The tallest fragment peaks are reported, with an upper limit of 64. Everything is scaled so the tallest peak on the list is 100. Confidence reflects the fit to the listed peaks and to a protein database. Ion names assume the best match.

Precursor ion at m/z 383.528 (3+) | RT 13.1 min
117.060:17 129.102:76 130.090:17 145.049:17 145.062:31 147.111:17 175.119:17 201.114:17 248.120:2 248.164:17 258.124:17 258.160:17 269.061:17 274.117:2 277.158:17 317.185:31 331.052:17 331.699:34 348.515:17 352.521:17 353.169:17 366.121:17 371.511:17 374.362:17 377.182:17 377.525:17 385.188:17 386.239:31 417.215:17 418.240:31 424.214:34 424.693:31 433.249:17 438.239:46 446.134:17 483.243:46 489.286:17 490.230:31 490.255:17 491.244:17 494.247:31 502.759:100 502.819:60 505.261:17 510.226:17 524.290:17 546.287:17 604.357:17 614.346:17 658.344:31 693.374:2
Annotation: 175.119 [y(1) +R], 317.185 [y(3) +AA], 418.240 [y(4) +T], 505.261 [y(5) +S], 604.357 [y(6) +V], 438.239 [y(8)^2 +DR], 502.759 [y(9)^2 +E], 546.287 [y(10)^2 +S], 145.062 [b(2) +GS], 201.114 [y(4)-17^2], 494.247 [y(9)-17^2], 377.525 [precursor-18^3]
Top candidate: GSEDRVSTAAR
Confidence: 99%
Molecular formula: C44H77N17O19
Theoretical neutral mass: 1147.5582 Da
Explained intensity: 31%
Bonds covered: 8 of 10
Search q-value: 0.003
Observed mass: 1147.562 Da
Order taken from the database: D4-R5

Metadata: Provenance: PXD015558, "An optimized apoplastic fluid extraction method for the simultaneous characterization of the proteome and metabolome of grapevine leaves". The sample under study is from Vitis vinifera. Recorded for this sample: material: leaf apoplastic fluid; extract: apoplastic proteins, methanol/ammonium acetate precipitated, in-gel trypsin digest. Enzyme used for proteolysis: trypsin. Mass spectrometer: TripleTOF 6600.